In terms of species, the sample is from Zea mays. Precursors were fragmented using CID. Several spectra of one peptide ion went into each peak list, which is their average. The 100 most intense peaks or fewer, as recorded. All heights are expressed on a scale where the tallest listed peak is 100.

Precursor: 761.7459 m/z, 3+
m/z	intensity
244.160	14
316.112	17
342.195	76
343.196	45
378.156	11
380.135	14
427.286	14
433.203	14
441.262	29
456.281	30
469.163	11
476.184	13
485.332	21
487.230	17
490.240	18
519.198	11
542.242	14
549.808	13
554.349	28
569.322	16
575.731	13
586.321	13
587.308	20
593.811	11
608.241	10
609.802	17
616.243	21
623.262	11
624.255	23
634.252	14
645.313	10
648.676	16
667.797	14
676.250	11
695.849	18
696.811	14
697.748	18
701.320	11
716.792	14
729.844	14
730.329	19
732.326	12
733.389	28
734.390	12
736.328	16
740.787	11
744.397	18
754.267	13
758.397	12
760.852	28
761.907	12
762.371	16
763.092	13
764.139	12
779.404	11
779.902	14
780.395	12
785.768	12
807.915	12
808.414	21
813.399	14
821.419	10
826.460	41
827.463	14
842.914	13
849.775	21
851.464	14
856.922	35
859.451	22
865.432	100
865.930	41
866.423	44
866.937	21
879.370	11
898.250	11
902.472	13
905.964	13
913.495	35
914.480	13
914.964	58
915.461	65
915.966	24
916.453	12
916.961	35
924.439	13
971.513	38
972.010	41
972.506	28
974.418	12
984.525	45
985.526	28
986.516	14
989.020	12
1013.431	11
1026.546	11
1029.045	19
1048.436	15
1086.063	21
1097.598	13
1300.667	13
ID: LDILVN(deam)GAAGNFLASPEDLKPK (likely); LDILVNGAAGN(deam)FLASPEDLKPK (unlikely)
Localization is not certain.
Peak assignments (top candidate): 244.160 y_2, 342.195 b_3, 441.262 DILV internal, 485.332 y_4, 554.349 b_5, 779.404 y_15²⁺, 779.902 y_15²⁺+i, 780.395 y_15²⁺+2i, 807.915 y_16²⁺, 808.414 y_16²⁺+i, 826.460 y_7, 827.463 y_7+i, 851.464 b_9-NH3, 856.922 y_17-NH3²⁺, 865.432 y_17²⁺, 865.930 y_17²⁺+i, 866.423 y_17²⁺+2i, 866.937 y_17²⁺+3i, 905.964 y_18-H2O²⁺, 913.495 y_8, 914.964 y_18²⁺, 915.461 y_18²⁺+i, 915.966 y_18²⁺+2i, 916.453 y_18²⁺+3i, 971.513 y_19²⁺, 972.010 y_19²⁺+i, 972.506 y_19²⁺+2i, 984.525 y_9, 985.526 y_9+i, 986.516 y_9+2i, 1097.598 y_10